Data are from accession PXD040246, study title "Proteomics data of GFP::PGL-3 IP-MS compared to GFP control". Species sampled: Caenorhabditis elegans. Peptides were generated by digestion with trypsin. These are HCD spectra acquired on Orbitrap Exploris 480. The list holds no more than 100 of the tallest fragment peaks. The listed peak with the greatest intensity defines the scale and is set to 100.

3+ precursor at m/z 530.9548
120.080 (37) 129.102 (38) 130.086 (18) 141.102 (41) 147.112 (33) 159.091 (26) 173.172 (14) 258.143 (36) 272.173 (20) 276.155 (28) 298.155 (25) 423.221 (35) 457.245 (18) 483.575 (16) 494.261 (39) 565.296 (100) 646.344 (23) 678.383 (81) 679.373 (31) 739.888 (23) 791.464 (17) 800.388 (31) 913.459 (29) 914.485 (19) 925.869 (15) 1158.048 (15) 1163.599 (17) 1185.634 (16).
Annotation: 565.296 (y5); 678.383 (y6); 494.261 (y4); 129.102 (y1-H2O); 120.080 (immonium F); 258.143 (y2-H2O); 423.221 (y3); 147.112 (y1); 800.388 (b6); 276.155 (y2); 159.091 (immonium W); 646.344 (y11 2+); 272.173 (a2); 130.086 (y1-NH3); 457.245 (b7 2+); 1163.599 (y10); 791.464 (y7)
Matches:
#1 IWKEDQLLAAFEK (firm)
Modified residues: none
Molecular formula: C75H115N17O21
Calculated monoisotopic mass: 1589.8453 Da
Precursor error: -1.7 ppm
Explained intensity: 71%
Source protein: Asparagine--tRNA ligase, cytoplasmic (nars-1, Q19722)
Taxon: Caenorhabditis elegans
Residues the ladder does not order: I1-W2, E4-Q6